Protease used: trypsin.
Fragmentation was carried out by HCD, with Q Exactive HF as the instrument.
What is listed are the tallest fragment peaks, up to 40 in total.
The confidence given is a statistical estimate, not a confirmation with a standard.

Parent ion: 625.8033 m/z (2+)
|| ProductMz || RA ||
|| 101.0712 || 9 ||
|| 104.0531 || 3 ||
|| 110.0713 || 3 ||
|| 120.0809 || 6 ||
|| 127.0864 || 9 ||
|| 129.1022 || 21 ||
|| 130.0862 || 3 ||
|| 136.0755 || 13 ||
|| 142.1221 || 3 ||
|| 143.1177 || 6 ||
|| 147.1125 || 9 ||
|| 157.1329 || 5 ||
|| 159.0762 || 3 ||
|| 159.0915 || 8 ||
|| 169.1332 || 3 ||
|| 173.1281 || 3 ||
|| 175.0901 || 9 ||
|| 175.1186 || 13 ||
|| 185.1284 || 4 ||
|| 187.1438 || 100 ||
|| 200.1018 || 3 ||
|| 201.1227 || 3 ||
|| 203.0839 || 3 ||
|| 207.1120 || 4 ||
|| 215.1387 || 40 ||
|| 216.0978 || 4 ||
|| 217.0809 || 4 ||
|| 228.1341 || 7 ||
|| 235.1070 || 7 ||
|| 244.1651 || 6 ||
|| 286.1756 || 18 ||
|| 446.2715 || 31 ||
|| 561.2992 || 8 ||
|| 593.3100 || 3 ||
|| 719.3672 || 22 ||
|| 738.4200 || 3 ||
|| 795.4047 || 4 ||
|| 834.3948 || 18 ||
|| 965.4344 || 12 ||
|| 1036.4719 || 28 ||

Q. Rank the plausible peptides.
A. TIAMDGTDGLTR - very strong, 99%

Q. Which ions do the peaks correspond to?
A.
104.0531  imm M
157.1329  int. IA-CO
159.0762  int. GT
175.0901  int. AM-CO
175.1186  y1+
185.1284  int. IA
187.1438  a2+
203.0839  int. AM
215.1387  b2+
217.0809  int. TD
286.1756  b3+
446.2715  y4+
561.2992  y5+
719.3672  y7+
834.3948  y8+
965.4344  y9+
1036.4719  y10+

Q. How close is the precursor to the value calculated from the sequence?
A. Theory gives m/z 625.8059; the error is then -4.2 ppm.

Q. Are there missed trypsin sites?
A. Zero.

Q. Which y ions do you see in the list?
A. y1, y4, y5, y7, y8, y9 and y10.